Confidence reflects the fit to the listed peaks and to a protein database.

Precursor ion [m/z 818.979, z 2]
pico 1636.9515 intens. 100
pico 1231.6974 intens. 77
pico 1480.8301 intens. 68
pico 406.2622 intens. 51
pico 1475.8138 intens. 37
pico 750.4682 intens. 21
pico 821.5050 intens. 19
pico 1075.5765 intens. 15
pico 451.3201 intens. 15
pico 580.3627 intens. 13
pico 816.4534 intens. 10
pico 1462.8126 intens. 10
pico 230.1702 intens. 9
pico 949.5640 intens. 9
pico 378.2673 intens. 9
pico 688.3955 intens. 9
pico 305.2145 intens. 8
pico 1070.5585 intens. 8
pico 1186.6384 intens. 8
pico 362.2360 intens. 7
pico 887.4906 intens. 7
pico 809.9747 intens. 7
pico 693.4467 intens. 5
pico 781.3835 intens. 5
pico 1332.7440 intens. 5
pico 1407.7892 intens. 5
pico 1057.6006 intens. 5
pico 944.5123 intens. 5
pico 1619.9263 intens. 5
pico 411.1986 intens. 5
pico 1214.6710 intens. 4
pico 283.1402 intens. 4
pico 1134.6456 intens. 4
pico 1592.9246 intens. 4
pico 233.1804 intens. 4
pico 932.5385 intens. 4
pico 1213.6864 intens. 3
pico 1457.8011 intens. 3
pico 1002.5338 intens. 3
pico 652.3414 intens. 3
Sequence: [TMTpro]-TPGQQAGLEK[TMTpro], confident, 99%
Mods: a TMTpro tag on the N-terminus and a TMTpro tag on K10; Matched intensity: 68%; Bonds covered: 8 of 9; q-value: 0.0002; Protein's organism: Rattus norvegicus
Peaks accounted for:
pico 1636.9515 intens. 100 (precursor)
pico 1231.6974 intens. 77 (y9)
pico 1480.8301 intens. 68 (unassigned)
pico 406.2622 intens. 51 (b1)
pico 1475.8138 intens. 37 (unassigned)
pico 750.4682 intens. 21 (y4)
pico 821.5050 intens. 19 (y5)
pico 1075.5765 intens. 15 (unassigned)
pico 451.3201 intens. 15 (y1)
pico 580.3627 intens. 13 (y2)
pico 816.4534 intens. 10 (b5)
pico 1462.8126 intens. 10 (unassigned)
pico 230.1702 intens. 9 (unassigned)
pico 949.5640 intens. 9 (y6)
pico 378.2673 intens. 9 (a1)
pico 688.3955 intens. 9 (b4)
pico 305.2145 intens. 8 (cleaved tag)
pico 1070.5585 intens. 8 (unassigned)
pico 1186.6384 intens. 8 (b9)
pico 362.2360 intens. 7 (unassigned)
pico 887.4906 intens. 7 (b6)
pico 809.9747 intens. 7 (precursor-H2O++)
pico 693.4467 intens. 5 (y3)
pico 781.3835 intens. 5 (unassigned)
pico 1332.7440 intens. 5 (unassigned)
pico 1407.7892 intens. 5 (unassigned)
pico 1057.6006 intens. 5 (b8)
pico 944.5123 intens. 5 (b7)
pico 1619.9263 intens. 5 (unassigned)
pico 411.1986 intens. 5 (internal-PGQQ)
pico 1214.6710 intens. 4 (y9-NH3)
pico 283.1402 intens. 4 (internal-PGQ)
pico 1134.6456 intens. 4 (y8)
pico 1592.9246 intens. 4 (unassigned)
pico 233.1804 intens. 4 (unassigned)
pico 932.5385 intens. 4 (y6-NH3)
pico 1213.6864 intens. 3 (y9-H2O)
pico 1457.8011 intens. 3 (unassigned)
pico 1002.5338 intens. 3 (unassigned)
pico 652.3414 intens. 3 (unassigned)

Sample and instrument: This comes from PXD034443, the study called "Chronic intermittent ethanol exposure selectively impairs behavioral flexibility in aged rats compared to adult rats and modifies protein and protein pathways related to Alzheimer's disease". Organism(s): Rattus norvegicus. Sample conditions: material: hippocampus; time: young adult (8 weeks old at start); tmt mix: ethanol gavage and water gavage rats; fraction: 1. For digestion, trypsin was used. Data acquired on Q Exactive HF.